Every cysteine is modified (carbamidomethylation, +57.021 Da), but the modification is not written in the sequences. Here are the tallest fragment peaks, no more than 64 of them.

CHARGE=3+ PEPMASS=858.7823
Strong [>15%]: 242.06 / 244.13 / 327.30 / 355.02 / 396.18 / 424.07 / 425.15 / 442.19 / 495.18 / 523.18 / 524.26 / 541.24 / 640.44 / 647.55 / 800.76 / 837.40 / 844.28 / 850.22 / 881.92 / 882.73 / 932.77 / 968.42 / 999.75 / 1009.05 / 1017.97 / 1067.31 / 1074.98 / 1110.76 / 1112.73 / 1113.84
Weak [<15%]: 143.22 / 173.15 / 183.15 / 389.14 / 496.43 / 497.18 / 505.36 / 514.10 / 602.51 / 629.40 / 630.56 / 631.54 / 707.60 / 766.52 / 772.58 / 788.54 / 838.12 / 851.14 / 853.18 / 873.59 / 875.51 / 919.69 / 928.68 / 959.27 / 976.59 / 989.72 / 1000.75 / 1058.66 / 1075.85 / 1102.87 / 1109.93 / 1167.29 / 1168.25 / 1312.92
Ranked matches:
- (-17.03)-QADGSVVATYGETTVLATVVAGKEPK | 99%
Mods: cyclisation to pyroglutamate on the N-terminus; Chemical formula: C113H184N28O40; Calculated mass: 2573.3225 Da; Mass error: +1.0 ppm; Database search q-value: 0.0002; Protein: Polyribonucleotide nucleotidyltransferase (pnp, A9W8P8); Taxon: Methylorubrum extorquens; Observed mass: 2573.325 Da; Stretches of unproven order: Q1-A2, D3-G4, G11-E12, T14-V15, T18-V20, G22-E24, P25-K26
Peak identities: b2 = 183.15; y2 = 244.13; b4 = 355.02; b5 = 442.19; b6-H2O = 523.18; b6 = 541.24; y6 = 629.40; b7 = 640.44; y14 2+ = 707.60; b16 2+ = 788.54; y16 2+ = 800.76; precursor-H2O 3+ = 853.18; y17 2+ = 881.92; y9 = 928.68; y18 2+ = 932.77; y19 2+ = 968.42; y10 = 999.75; y10 isotope = 1000.75; b21 2+ = 1009.05; y20 2+ = 1017.97; y21 2+ = 1067.31; y22 2+ = 1110.76; y11 = 1112.73; y11 isotope = 1113.84; y13 = 1312.92

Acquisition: The sample comes from Methylorubrum extorquens PA1. Sample conditions: strain: PA1; material: bacterial cells. Enzyme used for proteolysis: trypsin. Setup: Orbitrap Fusion, HCD. The fragment scans are low resolution (about ±0.5 m/z).